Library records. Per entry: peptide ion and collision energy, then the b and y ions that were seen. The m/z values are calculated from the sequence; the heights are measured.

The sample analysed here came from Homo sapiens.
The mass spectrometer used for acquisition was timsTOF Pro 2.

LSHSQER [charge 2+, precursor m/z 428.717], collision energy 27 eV
    743.343,"66" y6
    682.315,"5" b6
    656.311,"33" y5
    553.273,"17" b5
    519.252,"100" y4
    432.220,"24" y3
    425.214,"11" b4
    338.182,"16" b3
    304.162,"23" y2

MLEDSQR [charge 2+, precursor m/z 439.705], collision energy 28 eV
    747.363,"26" y6
    634.279,"100" y5
    505.237,"48" y4
    390.210,"32" y3
    374.174,"8" b3
    303.178,"9" y2
    245.132,"9" b2

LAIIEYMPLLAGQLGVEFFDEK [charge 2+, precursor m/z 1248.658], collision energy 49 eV
    1339.653,"18" y12
    1268.616,"17" y11
    834.443,"62" b7
    814.362,"85" y6
    703.403,"60" b6
    540.339,"100" b5
    538.251,"25" y4
    298.213,"52" b3

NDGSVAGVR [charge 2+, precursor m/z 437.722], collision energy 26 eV
    760.395,"40" y8
    645.368,"55" y7
    601.258,"18" b7
    588.346,"46" y6
    501.314,"35" y5
    402.246,"100" y4
    331.209,"50" y3
    287.099,"21" b3
    274.187,"22" y2
    230.077,"20" b2

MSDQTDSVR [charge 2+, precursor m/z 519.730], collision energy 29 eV
    907.412,"16" y8
    820.380,"40" y7
    705.353,"57" y6
    577.294,"68" y5
    476.246,"46" y4
    361.219,"100" y3

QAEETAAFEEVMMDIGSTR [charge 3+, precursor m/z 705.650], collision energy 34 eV
    1205.532,"19" b11
    1106.464,"25" b10
    1009.481,"19" y9
    910.412,"34" y8
    779.372,"35" y7
    701.310,"42" b7
    648.331,"100" y6
    559.236,"16" b5
    533.304,"9" y5
    458.188,"16" b4
    455.710,"15" y8++
    420.220,"43" y4
    363.199,"35" y3
    329.146,"8" b3

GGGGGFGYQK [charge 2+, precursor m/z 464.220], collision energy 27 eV
    870.410,"8" y9
    813.389,"34" y8
    756.367,"68" y7
    699.346,"55" y6
    653.268,"10" b8
    642.325,"37" y5
    495.256,"100" y4
    490.204,"11" b7
    438.235,"22" y3
    433.183,"18" b6
    286.115,"16" b5
    275.171,"32" y2
    229.093,"9" b4

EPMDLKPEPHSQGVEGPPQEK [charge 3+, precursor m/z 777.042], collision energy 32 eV
    1155.564,"28" y11
    1092.007,"30" b20++
    940.444,"40" b8
    928.979,"62" y17++
    872.437,"56" y16++
    837.893,"35" b15++
    811.402,"14" b7
    808.389,"100" y15++
    784.384,"78" y7
    714.349,"52" b6
    695.341,"77" y13++
    695.327,"33" b12++
    655.341,"12" y6
    646.815,"33" y12++
    598.320,"41" y5
    587.782,"33" b10++
    586.254,"51" b5
    473.170,"12" b4
    404.214,"58" y3
    276.155,"75" y2
    227.103,"59" b2

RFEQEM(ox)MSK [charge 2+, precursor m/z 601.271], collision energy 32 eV
    1055.428,"37" b8
    968.396,"72" b7
    898.365,"48" y7
    837.356,"42" b6
    690.321,"47" b5
    641.263,"42" y5
    561.278,"72" b4
    512.221,"58" y4
    433.219,"58" b3
    365.185,"100" y3
    234.145,"77" y2

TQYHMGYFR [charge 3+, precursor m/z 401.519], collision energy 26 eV
    973.435,"6" y7
    810.372,"17" y6
    673.313,"100" y5
    542.272,"96" y4
    487.221,"18" y7++
    485.251,"13" y3
    405.689,"61" y6++
    393.177,"15" b3
    322.187,"6" y2

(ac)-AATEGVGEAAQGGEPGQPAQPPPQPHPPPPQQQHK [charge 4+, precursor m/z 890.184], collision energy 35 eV
    1144.588,"29" y21++
    1141.512,"31" b13
    1084.491,"8" b12
    1027.469,"9" b11
    1003.521,"63" y18++
    899.411,"42" b10
    862.453,"9" y7
    855.447,"41" y15++
    828.373,"50" b9
    806.921,"35" y14++
    765.400,"9" y6
    758.394,"19" y13++
    757.336,"21" b8
    645.839,"21" y11++
    628.294,"8" b7
    571.272,"53" b6
    472.204,"100" b5
    415.182,"34" b4
    286.140,"31" b3

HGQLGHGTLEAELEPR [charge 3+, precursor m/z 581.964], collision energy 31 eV
    1114.574,"9" y10
    1057.552,"7" y9
    956.505,"6" y8
    843.421,"31" y7
    803.913,"23" y15++
    788.380,"7" b8
    775.402,"28" y14++
    714.378,"80" y6
    687.332,"19" b7
    672.339,"20" b13++
    654.831,"44" y12++
    643.341,"32" y5
    630.311,"24" b6
    626.320,"22" y11++
    615.797,"24" b12++
    551.275,"23" b11++
    515.757,"66" b10++
    514.298,"25" y4
    493.252,"23" b5
    478.756,"28" y8++
    451.236,"36" b9++
    436.230,"13" b4
    401.214,"36" y3
    394.694,"100" b8++
    344.170,"79" b7++
    323.146,"44" b3
    315.659,"28" b6++
    272.172,"16" y2